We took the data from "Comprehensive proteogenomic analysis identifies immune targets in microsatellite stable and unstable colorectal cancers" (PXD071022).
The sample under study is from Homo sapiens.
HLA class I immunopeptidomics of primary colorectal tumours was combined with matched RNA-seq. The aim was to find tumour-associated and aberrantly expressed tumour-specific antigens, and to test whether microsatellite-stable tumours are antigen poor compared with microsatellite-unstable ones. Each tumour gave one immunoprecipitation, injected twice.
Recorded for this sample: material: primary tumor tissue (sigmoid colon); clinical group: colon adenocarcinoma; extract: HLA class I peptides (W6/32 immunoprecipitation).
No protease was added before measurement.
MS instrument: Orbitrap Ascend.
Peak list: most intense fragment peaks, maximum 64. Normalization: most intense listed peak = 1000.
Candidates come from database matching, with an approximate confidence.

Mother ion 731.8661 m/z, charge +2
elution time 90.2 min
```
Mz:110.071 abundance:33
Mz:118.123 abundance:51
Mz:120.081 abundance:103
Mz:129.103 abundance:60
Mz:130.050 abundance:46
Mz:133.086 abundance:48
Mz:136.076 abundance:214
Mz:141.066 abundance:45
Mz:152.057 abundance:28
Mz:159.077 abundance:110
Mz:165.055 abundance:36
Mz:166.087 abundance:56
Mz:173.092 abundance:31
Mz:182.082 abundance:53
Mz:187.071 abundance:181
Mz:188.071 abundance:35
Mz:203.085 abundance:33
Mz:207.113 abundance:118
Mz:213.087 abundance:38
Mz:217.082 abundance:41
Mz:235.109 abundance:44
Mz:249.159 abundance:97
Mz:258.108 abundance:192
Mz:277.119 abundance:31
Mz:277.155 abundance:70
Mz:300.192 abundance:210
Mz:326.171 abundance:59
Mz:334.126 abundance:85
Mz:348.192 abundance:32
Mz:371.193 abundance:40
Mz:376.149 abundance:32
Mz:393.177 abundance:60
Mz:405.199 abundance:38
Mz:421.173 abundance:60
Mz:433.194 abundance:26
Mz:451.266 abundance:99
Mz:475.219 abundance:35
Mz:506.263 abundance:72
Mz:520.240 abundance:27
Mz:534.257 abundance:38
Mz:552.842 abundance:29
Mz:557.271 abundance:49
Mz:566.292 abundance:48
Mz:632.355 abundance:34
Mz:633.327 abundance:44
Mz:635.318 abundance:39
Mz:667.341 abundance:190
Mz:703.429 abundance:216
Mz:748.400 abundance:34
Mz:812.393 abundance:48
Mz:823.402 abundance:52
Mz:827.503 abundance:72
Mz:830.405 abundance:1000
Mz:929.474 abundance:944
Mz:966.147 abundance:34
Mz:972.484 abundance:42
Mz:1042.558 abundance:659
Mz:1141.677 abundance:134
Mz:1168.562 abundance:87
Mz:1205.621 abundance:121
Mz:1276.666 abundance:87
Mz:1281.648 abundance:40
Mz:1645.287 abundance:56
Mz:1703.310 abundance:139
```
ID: GEAYLVYTDRLY (prob. 0.99)
Calculated mass: 1461.7140 Da; Precursor mass error: +2.5 ppm; Share of listed intensity explained: 67%; Bond coverage: 10 of 11; Residues the ladder does not order: G1-E2
Identified fragments:
```
Mz:110.071 abundance:33 ann:unknown
Mz:118.123 abundance:51 ann:unknown
Mz:120.081 abundance:103 ann:unknown
Mz:129.103 abundance:60 ann:unknown
Mz:130.050 abundance:46 ann:unknown
Mz:133.086 abundance:48 ann:unknown
Mz:136.076 abundance:214 ann:Imm-Y
Mz:141.066 abundance:45 ann:unknown
Mz:152.057 abundance:28 ann:unknown
Mz:159.077 abundance:110 ann:a2
Mz:165.055 abundance:36 ann:unknown
Mz:166.087 abundance:56 ann:unknown
Mz:173.092 abundance:31 ann:unknown
Mz:182.082 abundance:53 ann:y1
Mz:187.071 abundance:181 ann:b2
Mz:188.071 abundance:35 ann:unknown
Mz:203.085 abundance:33 ann:unknown
Mz:207.113 abundance:118 ann:internal-AY-CO
Mz:213.087 abundance:38 ann:unknown
Mz:217.082 abundance:41 ann:internal-TD
Mz:235.109 abundance:44 ann:internal-AY
Mz:249.159 abundance:97 ann:unknown
Mz:258.108 abundance:192 ann:b3
Mz:277.119 abundance:31 ann:unknown
Mz:277.155 abundance:70 ann:y2-H2O
Mz:300.192 abundance:210 ann:unknown
Mz:326.171 abundance:59 ann:unknown
Mz:334.126 abundance:85 ann:unknown
Mz:348.192 abundance:32 ann:internal-AYL
Mz:371.193 abundance:40 ann:unknown
Mz:376.149 abundance:32 ann:unknown
Mz:393.177 abundance:60 ann:a4
Mz:405.199 abundance:38 ann:unknown
Mz:421.173 abundance:60 ann:b4
Mz:433.194 abundance:26 ann:unknown
Mz:451.266 abundance:99 ann:y3
Mz:475.219 abundance:35 ann:unknown
Mz:506.263 abundance:72 ann:a5
Mz:520.240 abundance:27 ann:unknown
Mz:534.257 abundance:38 ann:b5
Mz:552.842 abundance:29 ann:unknown
Mz:557.271 abundance:49 ann:unknown
Mz:566.292 abundance:48 ann:y4
Mz:632.355 abundance:34 ann:unknown
Mz:633.327 abundance:44 ann:b6
Mz:635.318 abundance:39 ann:unknown
Mz:667.341 abundance:190 ann:y5
Mz:703.429 abundance:216 ann:unknown
Mz:748.400 abundance:34 ann:unknown
Mz:812.393 abundance:48 ann:y6-H2O
Mz:823.402 abundance:52 ann:unknown
Mz:827.503 abundance:72 ann:unknown
Mz:830.405 abundance:1000 ann:y6
Mz:929.474 abundance:944 ann:y7
Mz:966.147 abundance:34 ann:unknown
Mz:972.484 abundance:42 ann:unknown
Mz:1042.558 abundance:659 ann:y8
Mz:1141.677 abundance:134 ann:unknown
Mz:1168.562 abundance:87 ann:b10
Mz:1205.621 abundance:121 ann:y9
Mz:1276.666 abundance:87 ann:y10
Mz:1281.648 abundance:40 ann:b11
Mz:1645.287 abundance:56 ann:unknown
Mz:1703.310 abundance:139 ann:unknown
```